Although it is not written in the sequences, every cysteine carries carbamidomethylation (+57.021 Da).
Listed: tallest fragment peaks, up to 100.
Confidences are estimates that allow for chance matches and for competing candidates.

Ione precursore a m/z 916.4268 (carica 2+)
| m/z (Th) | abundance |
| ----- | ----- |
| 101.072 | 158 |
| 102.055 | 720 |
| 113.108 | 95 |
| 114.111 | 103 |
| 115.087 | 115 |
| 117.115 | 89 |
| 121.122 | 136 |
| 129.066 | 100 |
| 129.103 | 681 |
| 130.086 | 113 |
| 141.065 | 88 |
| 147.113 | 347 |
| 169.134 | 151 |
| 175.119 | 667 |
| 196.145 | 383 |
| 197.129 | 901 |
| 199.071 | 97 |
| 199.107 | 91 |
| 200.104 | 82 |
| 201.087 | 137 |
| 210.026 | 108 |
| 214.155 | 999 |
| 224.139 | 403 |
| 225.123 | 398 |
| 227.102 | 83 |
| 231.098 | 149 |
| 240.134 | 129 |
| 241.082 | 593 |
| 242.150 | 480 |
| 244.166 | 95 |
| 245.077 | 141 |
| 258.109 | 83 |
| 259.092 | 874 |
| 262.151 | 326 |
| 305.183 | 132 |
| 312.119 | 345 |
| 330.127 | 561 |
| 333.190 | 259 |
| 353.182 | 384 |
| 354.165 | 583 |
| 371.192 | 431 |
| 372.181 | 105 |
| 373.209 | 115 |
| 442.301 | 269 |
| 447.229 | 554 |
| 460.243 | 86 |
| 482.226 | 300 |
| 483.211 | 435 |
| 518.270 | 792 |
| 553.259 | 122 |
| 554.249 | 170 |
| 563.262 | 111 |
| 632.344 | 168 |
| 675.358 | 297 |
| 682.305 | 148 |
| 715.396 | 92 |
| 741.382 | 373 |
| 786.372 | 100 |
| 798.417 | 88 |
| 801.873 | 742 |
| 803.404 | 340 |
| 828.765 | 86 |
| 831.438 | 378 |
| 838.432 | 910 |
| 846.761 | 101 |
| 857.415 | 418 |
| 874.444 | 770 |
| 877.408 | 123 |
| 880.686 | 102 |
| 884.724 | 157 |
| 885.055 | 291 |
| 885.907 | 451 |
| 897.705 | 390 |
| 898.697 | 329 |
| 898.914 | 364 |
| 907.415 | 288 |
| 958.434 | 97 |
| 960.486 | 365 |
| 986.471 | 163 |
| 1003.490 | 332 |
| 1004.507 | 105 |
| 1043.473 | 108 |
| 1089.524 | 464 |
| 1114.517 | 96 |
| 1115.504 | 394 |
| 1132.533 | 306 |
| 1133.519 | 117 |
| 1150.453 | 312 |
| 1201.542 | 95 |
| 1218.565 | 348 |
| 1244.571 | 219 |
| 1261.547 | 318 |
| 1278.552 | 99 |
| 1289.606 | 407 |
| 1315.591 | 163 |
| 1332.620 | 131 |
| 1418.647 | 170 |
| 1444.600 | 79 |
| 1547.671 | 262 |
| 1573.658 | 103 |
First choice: QLEEAEEEAQ[+0.9840]RANASR
Reliability: 75%
Could also be: QLEEAEEEAQR[+0.9840]ANASR (25%)
The fragments leave the site open.
From protein: Myosin-9 (MYH9, P35579)
Species: Homo sapiens
Interpreted peaks for the leading candidate: {"y1": 175.12, "y2": 262.15, "y3": 333.19, "y4": 447.23, "y5": 518.27, "y7": 803.40, "y8": 874.44, "y9": 1003.49, "y10": 1132.53, "y12": 1332.62, "b2": 242.15, "b3": 371.19, "y7-NH3": 786.37, "y8-NH3": 857.42, "y9-NH3": 986.47, "y10-H2O": 1114.52, "y10-NH3": 1115.50, "y12-NH3": 1315.59, "y14-NH3": 1573.66, "b2-H2O": 224.14, "b2-NH3": 225.12, "b3-H2O": 353.18, "b3-NH3": 354.17, "b4-H2O": 482.23, "b4-NH3": 483.21, "b5-H2O": 553.26, "b5-NH3": 554.25, "b6-H2O": 682.31, "a1": 101.07, "a2": 214.16, "precursor-H2O²⁺": 907.42, "EEA-H2O internal": 312.12, "EEA internal": 330.13, "E immonium": 102.06}

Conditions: The material is from Homo sapiens. Conditions of this sample: material: kidney tissue; method: LC-MS/MS, Q Exactive HF. Protease for the digest: trypsin. The spectra were recorded with HCD fragmentation.